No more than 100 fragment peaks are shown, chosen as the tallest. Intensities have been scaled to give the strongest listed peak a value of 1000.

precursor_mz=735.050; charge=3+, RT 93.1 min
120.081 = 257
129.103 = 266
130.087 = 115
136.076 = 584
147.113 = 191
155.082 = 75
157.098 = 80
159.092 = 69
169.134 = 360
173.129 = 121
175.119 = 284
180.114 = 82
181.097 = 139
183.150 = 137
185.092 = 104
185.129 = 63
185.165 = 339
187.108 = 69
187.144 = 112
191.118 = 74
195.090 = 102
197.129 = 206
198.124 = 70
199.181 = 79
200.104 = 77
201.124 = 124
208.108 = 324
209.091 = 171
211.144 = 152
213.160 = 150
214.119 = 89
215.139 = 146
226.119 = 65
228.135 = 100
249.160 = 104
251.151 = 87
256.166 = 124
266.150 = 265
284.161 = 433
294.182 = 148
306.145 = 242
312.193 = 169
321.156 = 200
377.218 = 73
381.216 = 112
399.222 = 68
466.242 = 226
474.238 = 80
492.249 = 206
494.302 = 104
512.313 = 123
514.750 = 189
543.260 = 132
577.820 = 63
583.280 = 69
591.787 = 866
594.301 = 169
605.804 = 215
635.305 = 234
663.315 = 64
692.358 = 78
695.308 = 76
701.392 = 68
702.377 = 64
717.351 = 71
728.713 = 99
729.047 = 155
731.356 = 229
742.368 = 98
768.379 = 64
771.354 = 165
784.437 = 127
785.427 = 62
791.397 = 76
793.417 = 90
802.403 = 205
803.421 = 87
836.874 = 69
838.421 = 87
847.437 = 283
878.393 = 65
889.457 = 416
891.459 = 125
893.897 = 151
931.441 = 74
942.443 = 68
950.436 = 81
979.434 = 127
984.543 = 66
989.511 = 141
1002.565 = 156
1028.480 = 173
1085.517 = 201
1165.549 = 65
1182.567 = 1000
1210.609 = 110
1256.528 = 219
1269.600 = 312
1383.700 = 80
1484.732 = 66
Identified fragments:
175.119,y1 +R
466.242,y4 +GFS
594.301,y5 +Q
731.356,y6 +H
802.403,y7 +A
931.441,y8 +E
514.750,y9^2+ +P
1085.517,y10 +G
543.260,y10^2+
1182.567,y11 +P
591.787,y11^2+
1269.600,y12 +S
635.305,y12^2+
742.368,y14^2+ +TL
847.437,y16^2+ +PL
226.119,b2 +QP
1165.549,y11-NH3
583.280,y11-NH3^2+
208.108,b2-H2O
209.091,b2-NH3
306.145,b3-NH3
492.249,b5-NH3
702.377,b7-NH3
1002.565,b10-H2O
198.124,a2
728.713,precursor-H2O^3+
729.047,precursor-NH3^3+
155.082,internal PG
157.098,internal SP-CO
169.134,internal PV-CO
173.129,internal LS-CO
183.150,internal PL-CO
185.092,internal SP
187.108,internal VS
187.144,internal LT-CO
197.129,internal PV
201.124,internal LS
211.144,internal PL
215.139,internal LT
266.150,internal PVS-H2O
284.161,internal PVS
294.182,internal PPV
312.193,internal PLT
381.216,internal PPVS
399.222,internal SPLT
512.313,internal PLTLS
120.081,immonium F
Assignment: QPPVSPLTLSPGPEAHQGFSR via the M+1 peak, probability 90%
Mods: none
Formula: C98H152N28O30
Theoretical neutral mass: 2201.1229 Da
Protein's organism: Homo sapiens
Order taken from the database: Q1-P2, P3-S5, P6-L7, T8-L9, G18-S20

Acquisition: This sample is of Homo sapiens origin. The sample: run type: fraction series; strain: HEK293; material: cells; dose: 250 µg peptide; fraction: 06. The peptides result from digestion with trypsin. Ion dissociation was performed by HCD.